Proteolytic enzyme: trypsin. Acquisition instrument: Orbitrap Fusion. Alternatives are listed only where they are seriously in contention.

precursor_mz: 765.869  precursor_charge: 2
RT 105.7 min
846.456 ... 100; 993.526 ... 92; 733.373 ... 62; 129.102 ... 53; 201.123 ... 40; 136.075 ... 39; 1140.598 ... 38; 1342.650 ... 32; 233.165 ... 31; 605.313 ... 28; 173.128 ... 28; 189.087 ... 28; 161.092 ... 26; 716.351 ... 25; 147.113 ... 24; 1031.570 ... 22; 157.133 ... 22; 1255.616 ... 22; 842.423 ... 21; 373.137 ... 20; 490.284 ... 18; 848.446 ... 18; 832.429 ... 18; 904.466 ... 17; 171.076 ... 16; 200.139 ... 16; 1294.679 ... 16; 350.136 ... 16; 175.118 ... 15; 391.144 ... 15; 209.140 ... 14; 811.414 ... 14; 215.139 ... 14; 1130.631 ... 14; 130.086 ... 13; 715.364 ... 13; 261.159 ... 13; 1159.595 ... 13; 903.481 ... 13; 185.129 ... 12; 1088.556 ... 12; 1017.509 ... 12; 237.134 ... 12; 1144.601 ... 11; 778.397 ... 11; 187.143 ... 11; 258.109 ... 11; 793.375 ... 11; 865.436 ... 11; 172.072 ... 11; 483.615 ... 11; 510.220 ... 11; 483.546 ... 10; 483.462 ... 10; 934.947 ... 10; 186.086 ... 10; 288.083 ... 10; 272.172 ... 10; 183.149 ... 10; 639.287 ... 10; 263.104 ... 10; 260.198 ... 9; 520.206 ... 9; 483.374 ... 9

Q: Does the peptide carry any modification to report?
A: No, nothing to report.

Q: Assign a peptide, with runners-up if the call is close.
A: TSSDFFLQDETLK (secure)

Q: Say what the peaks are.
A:
ion	m/z
y1	147.113
y2	260.198
y4	490.284
y5	605.313
y6	733.373
y7	846.456
y8	993.526
y9	1140.598
y10	1255.616
y11	1342.650
b2	189.087
b4	391.144
y1-H2O	129.102
y1-NH3	130.086
y6-H2O	715.364
y6-NH3	716.351
b2-H2O	171.076
b3-H2O	258.109
b4-H2O	373.137
b5-H2O	520.206
a2	161.092
internal TL-CO	187.143
internal TL	215.139
internal FL-CO	233.165
internal FL	261.159
internal DF	263.104
internal SDF	350.136

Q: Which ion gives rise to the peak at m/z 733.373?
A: m/z 733.373 = y6; the last 6 residues (QDETLK), charge 1+.